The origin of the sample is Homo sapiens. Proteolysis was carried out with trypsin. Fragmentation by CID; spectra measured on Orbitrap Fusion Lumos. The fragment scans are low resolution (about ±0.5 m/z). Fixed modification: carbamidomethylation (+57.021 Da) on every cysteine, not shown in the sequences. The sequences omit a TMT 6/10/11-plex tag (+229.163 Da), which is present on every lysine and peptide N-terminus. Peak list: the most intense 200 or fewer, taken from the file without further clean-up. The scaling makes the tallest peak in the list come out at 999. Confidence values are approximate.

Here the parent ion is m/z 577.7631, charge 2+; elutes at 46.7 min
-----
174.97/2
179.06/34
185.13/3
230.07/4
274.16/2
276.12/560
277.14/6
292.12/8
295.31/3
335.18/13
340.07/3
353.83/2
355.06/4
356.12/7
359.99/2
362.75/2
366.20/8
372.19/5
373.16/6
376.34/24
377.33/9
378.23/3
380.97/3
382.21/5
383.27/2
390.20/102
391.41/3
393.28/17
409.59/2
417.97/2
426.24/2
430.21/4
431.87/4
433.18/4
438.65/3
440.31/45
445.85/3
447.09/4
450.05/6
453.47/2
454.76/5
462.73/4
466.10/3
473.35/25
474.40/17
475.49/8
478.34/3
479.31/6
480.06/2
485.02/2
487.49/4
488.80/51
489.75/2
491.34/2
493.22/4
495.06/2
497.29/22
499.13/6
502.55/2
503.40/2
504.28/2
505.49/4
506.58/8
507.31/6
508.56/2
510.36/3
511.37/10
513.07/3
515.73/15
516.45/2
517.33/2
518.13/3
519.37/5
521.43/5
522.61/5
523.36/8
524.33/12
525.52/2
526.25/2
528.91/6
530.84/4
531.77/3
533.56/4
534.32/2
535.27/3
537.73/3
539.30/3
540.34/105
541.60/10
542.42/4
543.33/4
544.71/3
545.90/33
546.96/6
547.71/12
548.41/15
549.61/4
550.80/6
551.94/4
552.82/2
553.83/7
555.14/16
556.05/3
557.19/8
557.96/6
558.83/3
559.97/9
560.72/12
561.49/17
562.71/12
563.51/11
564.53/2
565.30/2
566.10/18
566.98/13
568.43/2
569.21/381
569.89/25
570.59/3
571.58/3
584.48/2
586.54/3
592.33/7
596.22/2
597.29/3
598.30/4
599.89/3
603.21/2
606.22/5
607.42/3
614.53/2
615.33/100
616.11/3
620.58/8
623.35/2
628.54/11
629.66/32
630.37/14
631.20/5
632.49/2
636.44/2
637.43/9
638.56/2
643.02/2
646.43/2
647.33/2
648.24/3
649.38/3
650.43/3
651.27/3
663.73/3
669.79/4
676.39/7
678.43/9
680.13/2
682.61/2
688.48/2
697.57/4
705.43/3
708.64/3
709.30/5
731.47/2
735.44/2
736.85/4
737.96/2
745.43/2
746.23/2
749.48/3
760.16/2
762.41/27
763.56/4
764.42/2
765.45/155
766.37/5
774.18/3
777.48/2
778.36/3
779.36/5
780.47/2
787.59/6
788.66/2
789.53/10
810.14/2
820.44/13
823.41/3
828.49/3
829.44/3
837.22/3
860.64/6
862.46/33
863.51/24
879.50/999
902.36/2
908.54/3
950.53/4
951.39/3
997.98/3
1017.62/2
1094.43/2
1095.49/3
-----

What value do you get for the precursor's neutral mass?
The m/z less the proton mass (1.00728), all multiplied by 2, is 1153.512 Da.

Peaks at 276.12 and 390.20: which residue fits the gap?
The distance between the peaks is 114.08, which fits the residue mass of asparagine (N), 114.04.

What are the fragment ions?
y1 +C: 179.06
y2 +P: 276.12
y3 +N: 390.20
y5 +PQ: 615.33
y6 +M(+15.99): 762.41
b2 +YM(+15.99): 540.34
b4 +PQ: 765.45
b5 +N: 879.50
b5-17: 862.46
precursor-18^2: 569.21
y6 isotope: 763.56
b4 isotope: 766.37

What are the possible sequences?
YM(+15.99)PQNPC
Reliability: high